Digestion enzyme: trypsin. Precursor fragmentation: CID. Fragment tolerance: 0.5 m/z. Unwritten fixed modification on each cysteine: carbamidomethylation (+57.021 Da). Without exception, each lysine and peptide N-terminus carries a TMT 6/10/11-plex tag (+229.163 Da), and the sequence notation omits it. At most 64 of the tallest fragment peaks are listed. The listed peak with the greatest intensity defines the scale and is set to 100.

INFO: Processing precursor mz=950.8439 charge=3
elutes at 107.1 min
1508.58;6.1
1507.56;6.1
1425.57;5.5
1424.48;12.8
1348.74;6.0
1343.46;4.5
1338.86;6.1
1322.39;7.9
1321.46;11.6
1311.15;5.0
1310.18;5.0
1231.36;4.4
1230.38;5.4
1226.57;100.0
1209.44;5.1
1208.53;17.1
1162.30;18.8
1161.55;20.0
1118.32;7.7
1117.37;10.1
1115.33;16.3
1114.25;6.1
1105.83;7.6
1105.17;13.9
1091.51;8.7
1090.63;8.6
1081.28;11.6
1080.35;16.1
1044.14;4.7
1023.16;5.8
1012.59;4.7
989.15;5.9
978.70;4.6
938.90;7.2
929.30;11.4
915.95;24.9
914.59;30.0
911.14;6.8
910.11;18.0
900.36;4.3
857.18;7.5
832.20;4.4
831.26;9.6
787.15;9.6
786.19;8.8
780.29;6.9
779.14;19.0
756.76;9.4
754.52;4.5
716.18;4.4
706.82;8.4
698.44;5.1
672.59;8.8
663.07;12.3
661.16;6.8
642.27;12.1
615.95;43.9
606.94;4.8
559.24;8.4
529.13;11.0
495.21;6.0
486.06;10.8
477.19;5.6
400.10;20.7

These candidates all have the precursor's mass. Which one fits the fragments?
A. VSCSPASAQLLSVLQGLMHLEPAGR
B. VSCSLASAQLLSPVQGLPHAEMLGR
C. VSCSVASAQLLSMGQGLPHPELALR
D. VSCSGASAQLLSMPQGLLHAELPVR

VSCSPASAQLLSVLQGLMHLEPAGR (A). Ion types: b and y; matched: 23 for A, 7 for B, 5 for C and 3 for D.

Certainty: near certain, 99%
Ion assignments: 400.10 (y4), 529.13 (y5), 615.95 (b10 2+), 642.27 (y6), 661.16 (y12 2+), 663.07 (b4), 706.82 (b12-H2O 2+), 754.52 (y14 2+), 779.14 (y7), 780.29 (y7 isotope), 831.26 (b6), 832.20 (b6 isotope), 900.36 (b7-H2O), 910.11 (y8), 911.14 (y8 isotope), 914.59 (b16 2+), 989.15 (b8), 1080.35 (y10), 1081.28 (y10 isotope), 1105.17 (b19 2+), 1117.37 (b9), 1118.32 (b9 isotope), 1161.55 (b20 2+), 1208.53 (y11), 1209.44 (y11 isotope), 1226.57 (b21 2+), 1230.38 (b10), 1231.36 (b10 isotope), 1310.18 (b23 2+), 1321.46 (y12), 1322.39 (y12 isotope), 1338.86 (b24 2+), 1343.46 (b11), 1507.56 (y14), 1508.58 (y14 isotope)